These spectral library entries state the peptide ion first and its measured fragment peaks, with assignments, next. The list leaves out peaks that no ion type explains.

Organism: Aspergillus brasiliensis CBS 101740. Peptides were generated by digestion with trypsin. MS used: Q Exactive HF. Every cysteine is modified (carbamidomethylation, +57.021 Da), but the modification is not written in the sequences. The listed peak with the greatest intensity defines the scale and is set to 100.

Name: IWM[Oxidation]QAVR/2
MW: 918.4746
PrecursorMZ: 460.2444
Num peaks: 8
86.097 77 immonium L/I
158.092 6 y1-NH3
159.091 22 immonium W
175.119 22 y1
272.175 38 a2
300.170 26 b2
620.318 100 y5
806.396 8 y6
Probability correct: 90%

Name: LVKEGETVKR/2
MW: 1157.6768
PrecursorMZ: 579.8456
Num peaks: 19
84.081 26 immonium K-NH3
86.097 23 immonium L/I
175.119 35 y1
185.165 63 a2
213.159 13 b2
228.170 8 int. VK
240.133 9 int. KE-H2O
258.145 5 int. KE
452.284 4 b4-H2O
464.763 5 y8-H2O^2
465.257 17 y8-NH3^2
470.294 10 b4
473.770 100 y8^2
503.328 10 y4
523.306 19 y9^2
689.394 68 y6
818.438 78 y7
929.509 4 y8-NH3
946.532 54 y8
Probability correct: 99%

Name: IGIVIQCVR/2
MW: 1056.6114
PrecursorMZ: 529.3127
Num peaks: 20
84.045 3 immonium Q-NH3
86.097 100 immonium L/I
143.118 5 a2
171.112 13 b2
175.119 13 y1
185.164 15 int. IV-CO
213.160 8 int. IV
260.105 2 int. CV
270.181 6 int. GIV
284.196 21 b3
338.181 3 y5^2
355.271 4 a4
383.263 6 b4
434.215 7 y3
545.243 3 y4-NH3
562.277 22 y4
675.359 45 y5
774.427 38 y6
887.511 4 y7
944.531 21 y8
Probability correct: 99%

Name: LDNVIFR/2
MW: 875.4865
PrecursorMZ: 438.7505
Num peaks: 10
72.081 10 immonium V
86.097 100 immonium L/I
87.056 8 immonium N
120.081 11 immonium F
175.118 17 y1
201.122 15 a2
322.186 11 y2
343.159 10 b3
435.273 7 y3
648.375 15 y5
Probability correct: 98%